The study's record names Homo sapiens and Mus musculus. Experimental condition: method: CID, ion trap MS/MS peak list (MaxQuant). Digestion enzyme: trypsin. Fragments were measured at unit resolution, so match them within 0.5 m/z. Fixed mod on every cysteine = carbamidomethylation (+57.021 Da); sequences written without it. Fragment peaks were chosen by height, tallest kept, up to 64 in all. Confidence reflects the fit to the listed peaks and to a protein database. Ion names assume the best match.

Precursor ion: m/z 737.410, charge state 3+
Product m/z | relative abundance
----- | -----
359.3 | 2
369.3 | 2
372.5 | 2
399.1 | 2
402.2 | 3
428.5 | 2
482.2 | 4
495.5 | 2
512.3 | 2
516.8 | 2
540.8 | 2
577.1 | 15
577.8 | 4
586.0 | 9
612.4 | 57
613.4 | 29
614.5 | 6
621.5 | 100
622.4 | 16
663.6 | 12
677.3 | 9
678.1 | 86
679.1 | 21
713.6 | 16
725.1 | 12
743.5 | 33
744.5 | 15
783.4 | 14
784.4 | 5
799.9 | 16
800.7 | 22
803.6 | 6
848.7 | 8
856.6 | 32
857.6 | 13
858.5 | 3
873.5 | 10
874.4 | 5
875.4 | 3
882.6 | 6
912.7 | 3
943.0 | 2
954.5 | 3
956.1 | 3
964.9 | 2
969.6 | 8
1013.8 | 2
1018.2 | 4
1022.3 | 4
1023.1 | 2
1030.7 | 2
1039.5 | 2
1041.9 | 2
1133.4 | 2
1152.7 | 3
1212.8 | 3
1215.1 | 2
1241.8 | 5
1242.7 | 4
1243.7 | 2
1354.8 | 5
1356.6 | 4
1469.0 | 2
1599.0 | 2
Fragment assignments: y3 = 402.2; y5 = 612.4; y6 = 743.5; y7 = 856.6; y8 = 969.6; b7 = 873.5; b10++ = 586.0; b11 = 1241.8; b11++ = 621.5; b12 = 1354.8; b12++ = 678.1; b14 = 1599.0; b14++ = 799.9; b15++ = 848.7; b17++ = 954.5; b10-H2O++ = 577.1; y5 13C = 613.4; y6 13C = 744.5; y7 13C = 857.6; b7 13C = 874.4; b11 13C = 1242.7
Proposed peptide: (carb)-FVHFIDAPSLALIMPIVQR
Estimated confidence: 75%
Measured neutral mass: 2209.208 Da